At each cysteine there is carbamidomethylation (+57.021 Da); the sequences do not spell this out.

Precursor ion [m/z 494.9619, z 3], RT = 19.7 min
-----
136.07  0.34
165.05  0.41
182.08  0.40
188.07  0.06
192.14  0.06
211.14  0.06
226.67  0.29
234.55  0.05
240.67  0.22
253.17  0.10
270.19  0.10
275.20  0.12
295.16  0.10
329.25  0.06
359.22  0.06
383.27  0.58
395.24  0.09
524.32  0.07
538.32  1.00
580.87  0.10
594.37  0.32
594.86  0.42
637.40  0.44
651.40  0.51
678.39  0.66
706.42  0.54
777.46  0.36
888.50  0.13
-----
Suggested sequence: IRLPPEVNRILY
Probability: 0.99
Other candidates: none in contention
Mods: none
Theoretical neutral mass: 1481.8718 Da
Explained intensity: 71%
Protein match: Splicing factor 3B subunit 6 (Sf3b6, P59708)
Residues: 11-22
Organism: Mus musculus
Observed mass: 1481.864 Da
Cleavage: one end was not made by the enzyme
Order not fixed by the main ion series: I1-R2, P5-E6, N8-R9
What each peak is:
b9²⁺ 538.32
y5 678.39
b3 383.27
b6 706.42
b11²⁺ 651.40
b10²⁺ 594.86
y1 182.08
y6 777.46
Y immonium 136.07
b4²⁺ 240.67
y2 295.16
b2-NH3 253.17
b2 270.19
b3²⁺ 192.14
internal-LP 211.14

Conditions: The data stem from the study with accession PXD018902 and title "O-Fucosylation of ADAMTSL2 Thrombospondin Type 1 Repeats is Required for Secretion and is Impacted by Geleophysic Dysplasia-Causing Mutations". Sample origin: Mus musculus. The study maps glycan modifications on the thrombospondin type 1 repeats of ADAMTSL2, including O-fucosylation, glucose-fucose elongation, C-mannosylation and N-glycosylation. Recombinant mouse ADAMTSL2 (wild type or the geleophysic dysplasia mutant S641L) was expressed in HEK293T cells, purified and digested with trypsin or chymotrypsin for glycopeptide mass spectrometry. Experimental condition: strain: HEK293T (expression host); material: purified recombinant ADAMTSL2-Myc-6xHis protein. Peptides were produced with chymotrypsin as the protease. These are HCD spectra acquired on Q Exactive.